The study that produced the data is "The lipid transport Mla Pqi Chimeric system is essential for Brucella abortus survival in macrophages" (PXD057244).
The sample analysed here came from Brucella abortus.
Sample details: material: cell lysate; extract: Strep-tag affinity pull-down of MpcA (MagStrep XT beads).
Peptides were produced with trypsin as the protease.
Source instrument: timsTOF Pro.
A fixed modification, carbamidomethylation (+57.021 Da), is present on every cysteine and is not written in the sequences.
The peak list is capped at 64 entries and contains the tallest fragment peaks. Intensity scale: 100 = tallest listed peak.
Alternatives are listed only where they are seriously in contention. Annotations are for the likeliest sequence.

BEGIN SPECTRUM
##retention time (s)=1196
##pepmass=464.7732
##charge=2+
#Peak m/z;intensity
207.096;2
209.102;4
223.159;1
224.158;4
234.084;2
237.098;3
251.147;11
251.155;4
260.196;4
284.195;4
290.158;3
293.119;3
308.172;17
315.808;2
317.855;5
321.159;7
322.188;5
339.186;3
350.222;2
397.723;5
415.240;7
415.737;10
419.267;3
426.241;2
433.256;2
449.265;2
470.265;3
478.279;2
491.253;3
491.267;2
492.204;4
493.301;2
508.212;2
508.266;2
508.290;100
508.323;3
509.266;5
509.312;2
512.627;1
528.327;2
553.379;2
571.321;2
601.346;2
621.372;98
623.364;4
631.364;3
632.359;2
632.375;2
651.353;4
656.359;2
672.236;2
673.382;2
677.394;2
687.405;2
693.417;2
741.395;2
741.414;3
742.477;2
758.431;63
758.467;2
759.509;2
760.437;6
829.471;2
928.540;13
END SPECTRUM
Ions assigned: 508.290 = y4; 621.372 = y5; 758.431 = y6; 308.172 = b3; 928.540 = precursor; 415.240 = y7^2; 321.159 = y2-NH3; 322.188 = int. AHI; 209.102 = int. AH; 478.279 = b5; 829.471 = y7; 491.267 = y4-NH3; 433.256 = y3-H2O
Putative peptide: VAHIGLYR
Match confidence: near certain
PTMs: none
Error: +3.0 ppm
Cleavages seen: 5 of 7
Protein match: Uracil phosphoribosyltransferase (upp, Q576P9)
Residues: 96-103
Precursor neutral mass: 927.532 Da
Order not fixed by the main ion series: L6-R8